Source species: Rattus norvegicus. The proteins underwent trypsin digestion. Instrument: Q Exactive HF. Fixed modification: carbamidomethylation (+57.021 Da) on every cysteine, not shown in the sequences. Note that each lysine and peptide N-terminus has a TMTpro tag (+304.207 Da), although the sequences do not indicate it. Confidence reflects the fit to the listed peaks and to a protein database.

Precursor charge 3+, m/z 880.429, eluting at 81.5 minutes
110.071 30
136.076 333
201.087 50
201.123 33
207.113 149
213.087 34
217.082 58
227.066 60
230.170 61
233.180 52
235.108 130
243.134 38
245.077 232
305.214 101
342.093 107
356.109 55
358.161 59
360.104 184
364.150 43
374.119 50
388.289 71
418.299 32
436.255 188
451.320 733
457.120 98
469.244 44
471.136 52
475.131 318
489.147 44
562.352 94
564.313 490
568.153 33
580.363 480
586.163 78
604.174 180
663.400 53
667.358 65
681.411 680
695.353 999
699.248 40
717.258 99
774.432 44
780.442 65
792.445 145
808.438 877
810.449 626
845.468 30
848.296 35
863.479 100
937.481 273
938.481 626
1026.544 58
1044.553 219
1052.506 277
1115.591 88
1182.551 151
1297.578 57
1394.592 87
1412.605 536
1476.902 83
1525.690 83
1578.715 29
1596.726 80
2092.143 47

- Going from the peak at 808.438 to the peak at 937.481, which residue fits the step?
  The gap equals 129.043 and corresponds to glutamate (E), which has a residue mass of 129.043.

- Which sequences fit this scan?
  MQMLEDEDDLAYAETEK
Match probability: 99%
Other candidates: -

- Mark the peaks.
  451.320,y1 +K
580.363,y2 +E
681.411,y3 +T
810.449,y4 +E
1044.553,y6 +YA
1115.591,y7 +A
436.255,b1 +M
564.313,b2 +Q
695.353,b3 +M
808.438,b4 +L
937.481,b5 +E
1052.506,b6 +D
562.352,y2-H2O
663.400,y3-H2O
792.445,y4-H2O
863.479,y5-H2O
1026.544,y6-H2O
667.358,a3
780.442,a4
201.087,internal AE
207.113,internal AY-CO
217.082,internal ED-CO
227.066,internal ED-H2O
235.108,internal AY
243.134,internal LE
245.077,internal ED
342.093,internal DED-H2O
356.109,internal EDE-H2O
358.161,internal LED
360.104,internal DED
364.150,internal YAE
374.119,internal EDE
475.131,internal DEDD
489.147,internal EDED
136.076,imm(Y)
305.214,tag ion

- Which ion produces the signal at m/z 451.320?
  Peak m/z 451.320 -> y1: the last residue (K), charge 1+.

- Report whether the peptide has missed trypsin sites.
  Zero missed sites.